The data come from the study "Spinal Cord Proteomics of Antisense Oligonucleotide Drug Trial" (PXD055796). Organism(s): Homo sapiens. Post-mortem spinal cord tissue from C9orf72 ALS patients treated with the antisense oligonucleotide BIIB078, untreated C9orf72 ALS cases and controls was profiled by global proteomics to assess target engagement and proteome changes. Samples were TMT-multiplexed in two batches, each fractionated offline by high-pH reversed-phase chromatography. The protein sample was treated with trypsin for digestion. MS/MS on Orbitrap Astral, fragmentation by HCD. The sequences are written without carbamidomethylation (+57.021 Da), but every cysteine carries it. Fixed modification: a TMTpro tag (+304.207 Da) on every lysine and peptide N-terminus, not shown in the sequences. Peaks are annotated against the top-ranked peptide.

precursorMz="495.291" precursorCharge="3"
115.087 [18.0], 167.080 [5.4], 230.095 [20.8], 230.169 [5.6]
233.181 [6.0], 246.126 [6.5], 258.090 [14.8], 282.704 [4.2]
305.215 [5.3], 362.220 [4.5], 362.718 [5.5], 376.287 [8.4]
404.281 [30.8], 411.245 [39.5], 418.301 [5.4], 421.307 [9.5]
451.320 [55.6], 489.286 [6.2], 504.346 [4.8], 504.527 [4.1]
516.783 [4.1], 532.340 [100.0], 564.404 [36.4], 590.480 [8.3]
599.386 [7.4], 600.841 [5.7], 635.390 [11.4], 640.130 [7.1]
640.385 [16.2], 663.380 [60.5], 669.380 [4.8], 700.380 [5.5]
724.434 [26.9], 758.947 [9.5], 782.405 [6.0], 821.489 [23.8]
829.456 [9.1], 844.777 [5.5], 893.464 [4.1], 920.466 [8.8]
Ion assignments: 230.095 [internal PC-CO], 258.090 [internal PC], 282.704 [y2^2], 305.215 [tag ion], 362.718 [y3^2], 376.287 [a1], 404.281 [b1], 411.245 [y4^2], 451.320 [y1], 489.286 [p-H2O^3], 504.346 [a2], 532.340 [b2], 564.404 [y2], 635.390 [a3], 663.380 [b3], 724.434 [y3], 821.489 [y4], 920.466 [b5]
Best candidate: VQMPCLK [0.99]
Formula: C53[13C]14H116N12[15N]4O16S2; Calculated monoisotopic mass: 1482.8548 Da; Intensity explained: 75%; Taxon: Homo sapiens; Residues whose order the peaks leave open: none